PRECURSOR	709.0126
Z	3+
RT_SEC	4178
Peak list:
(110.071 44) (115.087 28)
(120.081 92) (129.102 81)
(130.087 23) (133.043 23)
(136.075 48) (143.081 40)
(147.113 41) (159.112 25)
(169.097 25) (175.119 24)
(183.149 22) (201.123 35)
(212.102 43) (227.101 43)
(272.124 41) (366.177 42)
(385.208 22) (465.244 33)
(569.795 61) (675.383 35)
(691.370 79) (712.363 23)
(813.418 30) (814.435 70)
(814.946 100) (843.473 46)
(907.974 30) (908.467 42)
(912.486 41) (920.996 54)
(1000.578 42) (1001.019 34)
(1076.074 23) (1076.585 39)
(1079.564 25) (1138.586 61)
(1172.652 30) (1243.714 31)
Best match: MQAQASIEGAPEVTMSSLFK (prob. 90%)
Chemical formula: C91H149N23O31S2 | Precursor error: -3.4 ppm | Share of listed intensity explained: 27% | Cleavages seen: 5 of 19 | Observed mass: 2124.016 Da
Interpreted peaks: y1 at 147.11; y6 at 712.36; y7 at 813.42; y8 at 912.49; y10 at 1138.59; y10^2 at 569.80; y1-H2O at 129.10; y1-NH3 at 130.09; imm(F) at 120.08

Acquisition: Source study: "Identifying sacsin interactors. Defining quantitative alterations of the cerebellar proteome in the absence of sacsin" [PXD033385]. Species listed for the study: Homo sapiens and Mus musculus. Conditions of this sample: strain: C57BL/6; material: cerebellum; genotype: wild type; extract: whole tissue lysate (8 M urea); method: Orbitrap Exploris 480. Peptides were produced with trypsin as the protease. These are HCD spectra.